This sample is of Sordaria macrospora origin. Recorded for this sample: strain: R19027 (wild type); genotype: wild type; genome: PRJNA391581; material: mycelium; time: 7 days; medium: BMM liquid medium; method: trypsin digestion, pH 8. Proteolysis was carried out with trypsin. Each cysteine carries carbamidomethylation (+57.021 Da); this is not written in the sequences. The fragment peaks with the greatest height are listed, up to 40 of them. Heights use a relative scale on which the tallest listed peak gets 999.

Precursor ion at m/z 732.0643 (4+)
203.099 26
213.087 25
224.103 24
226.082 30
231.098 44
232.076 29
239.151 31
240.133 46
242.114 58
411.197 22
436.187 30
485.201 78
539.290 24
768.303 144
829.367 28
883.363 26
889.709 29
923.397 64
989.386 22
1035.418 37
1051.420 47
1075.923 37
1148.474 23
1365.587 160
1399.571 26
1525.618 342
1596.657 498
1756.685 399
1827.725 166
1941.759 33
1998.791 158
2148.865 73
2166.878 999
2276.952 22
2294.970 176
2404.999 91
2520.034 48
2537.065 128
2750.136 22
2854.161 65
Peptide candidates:
1. ASTENQKPAGNACACGTRPADACTCEK 99%
Calculated mass: 2924.2270 Da | Matched intensity: 88% | Bonds covered: 14 of 26 | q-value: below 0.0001 | Protein match: DUF7871 domain-containing protein (SMACR_00721, A0A8S9A3T3) | Measured neutral mass: 2924.228 Da | Stretches of unproven order: A1-E4, N5-Q6, G16-R18, P19-D21, A22-T24, C25-K27
Fragment matches: 436.187 y3 +CEK, 768.303 y6 +ACT, 1051.420 y9 +PAD, 1365.587 y12 +GTR, 1525.618 y13 +C, 1596.657 y14 +A, 1756.685 y15 +C, 1827.725 y16 +A, 1941.759 y17 +N, 1998.791 y18 +G, 1035.418 y19++ +A, 2166.878 y20 +P, 2294.970 y21 +K, 2537.065 y23 +NQ, 2148.865 y20-H2O, 2276.952 y21-H2O, 2404.999 y22-H2O, 2520.034 y23-NH3, 2750.136 y25-NH3, 242.114 b3-H2O, 485.201 b5-H2O, 213.087 int(TE-H2O), 231.098 int(TE), 232.076 int(AC), 411.197 int(PAGNA)